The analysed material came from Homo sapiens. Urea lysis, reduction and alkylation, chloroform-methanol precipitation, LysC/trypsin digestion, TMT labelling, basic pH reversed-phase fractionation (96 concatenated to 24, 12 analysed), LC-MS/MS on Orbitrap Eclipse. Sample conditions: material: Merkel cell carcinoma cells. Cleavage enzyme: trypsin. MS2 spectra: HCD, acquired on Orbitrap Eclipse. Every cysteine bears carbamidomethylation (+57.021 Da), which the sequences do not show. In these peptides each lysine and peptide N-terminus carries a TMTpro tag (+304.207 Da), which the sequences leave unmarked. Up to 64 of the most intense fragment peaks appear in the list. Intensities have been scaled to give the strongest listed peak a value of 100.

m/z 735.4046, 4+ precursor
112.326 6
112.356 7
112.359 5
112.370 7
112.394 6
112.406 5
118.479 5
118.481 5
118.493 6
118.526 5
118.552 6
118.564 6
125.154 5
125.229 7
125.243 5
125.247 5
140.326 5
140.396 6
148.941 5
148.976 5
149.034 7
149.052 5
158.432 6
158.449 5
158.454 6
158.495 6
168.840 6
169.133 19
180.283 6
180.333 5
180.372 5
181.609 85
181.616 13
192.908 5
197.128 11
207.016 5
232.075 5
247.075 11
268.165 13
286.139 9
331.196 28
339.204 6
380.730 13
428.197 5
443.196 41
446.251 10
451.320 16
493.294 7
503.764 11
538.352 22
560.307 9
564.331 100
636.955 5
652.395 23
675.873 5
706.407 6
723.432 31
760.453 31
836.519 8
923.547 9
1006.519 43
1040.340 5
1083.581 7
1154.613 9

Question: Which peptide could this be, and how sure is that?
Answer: STAPVMDLLGLDAPVACSIANSK
Reliability: 0.99

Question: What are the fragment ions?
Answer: int APV 268.17 | int GLD 286.14 | int APVA 339.20 | int PVAC 428.20 | int PVMD 443.20 | y(1)+ 451.32 | b(2)+ 493.29 | y(2)+ 538.35 | b(3)+ 564.33 | y(3)+ 652.40 | y(10)++ 675.87 | y(4)-NH3+ 706.41 | y(4)+ 723.43 | b(5)+ 760.45 | y(5)+ 836.52 | y(6)+ 923.55 | b(7)+ 1006.52 | y(7)+ 1083.58 | y(8)+ 1154.61

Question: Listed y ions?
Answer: y1, y2, y3, y4, y5, y6, y7, y8 and y10.

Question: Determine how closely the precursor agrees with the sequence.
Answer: From the calculated m/z, 735.4023, an error of +3.1 ppm follows.

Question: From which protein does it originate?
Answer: Stromal membrane-associated protein 2 (SMAP2, Q8WU79), residues 180 to 202.

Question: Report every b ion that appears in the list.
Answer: b2, b3, b5 and b7.